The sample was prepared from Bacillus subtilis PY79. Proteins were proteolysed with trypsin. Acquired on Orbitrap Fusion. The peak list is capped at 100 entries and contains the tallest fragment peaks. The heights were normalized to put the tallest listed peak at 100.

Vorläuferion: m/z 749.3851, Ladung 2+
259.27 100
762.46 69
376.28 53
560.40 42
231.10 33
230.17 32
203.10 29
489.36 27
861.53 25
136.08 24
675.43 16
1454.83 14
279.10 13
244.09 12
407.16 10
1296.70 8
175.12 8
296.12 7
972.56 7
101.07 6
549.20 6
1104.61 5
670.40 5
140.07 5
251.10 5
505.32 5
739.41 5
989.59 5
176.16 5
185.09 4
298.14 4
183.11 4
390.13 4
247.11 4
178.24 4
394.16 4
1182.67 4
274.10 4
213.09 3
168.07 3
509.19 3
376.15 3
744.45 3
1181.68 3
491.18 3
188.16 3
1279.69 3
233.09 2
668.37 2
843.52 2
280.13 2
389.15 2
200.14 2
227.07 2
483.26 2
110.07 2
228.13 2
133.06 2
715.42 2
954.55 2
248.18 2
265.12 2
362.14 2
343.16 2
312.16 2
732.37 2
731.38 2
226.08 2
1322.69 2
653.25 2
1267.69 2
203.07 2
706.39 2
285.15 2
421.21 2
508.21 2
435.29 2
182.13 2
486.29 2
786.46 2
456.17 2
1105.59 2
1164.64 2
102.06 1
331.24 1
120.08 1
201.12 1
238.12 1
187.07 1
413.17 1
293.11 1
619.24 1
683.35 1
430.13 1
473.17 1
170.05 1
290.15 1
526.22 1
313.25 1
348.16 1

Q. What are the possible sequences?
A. TEYDQVSDALK[TMT6plex]
Estimated confidence: 0.99

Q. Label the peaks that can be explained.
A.
* 101.07 = immonium Q
* 102.06 = immonium E
* 136.08 = immonium Y
* 187.07 = internal-DA
* 200.14 = internal-QV-CO
* 203.07 = internal-SD
* 203.10 = a2
* 213.09 = b2-H2O
* 228.13 = internal-QV
* 230.17 = cleaved tag
* 231.10 = b2
* 244.09 = internal-DQ
* 251.10 = internal-YD-CO
* 265.12 = internal-EY-CO
* 274.10 = internal-SDA
* 279.10 = internal-YD
* 293.11 = internal-EY
* 343.16 = internal-DQV
* 376.15 = b3-H2O
* 376.28 = y1
* 394.16 = b3
* 407.16 = internal-YDQ
* 486.29 = y7-H2O²⁺
* 489.36 = y2
* 491.18 = b4-H2O
* 509.19 = b4
* 560.40 = y3
* 619.24 = b5-H2O
* 675.43 = y4
* 744.45 = y5-H2O
* 762.46 = y5
* 843.52 = y6-H2O
* 861.53 = y6
* 972.56 = y7-NH3
* 989.59 = y7
* 1104.61 = y8
* 1267.69 = y9

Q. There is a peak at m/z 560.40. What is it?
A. Peak at m/z 560.40, assigned y3: the last 3 residues (ALK), charge 1+.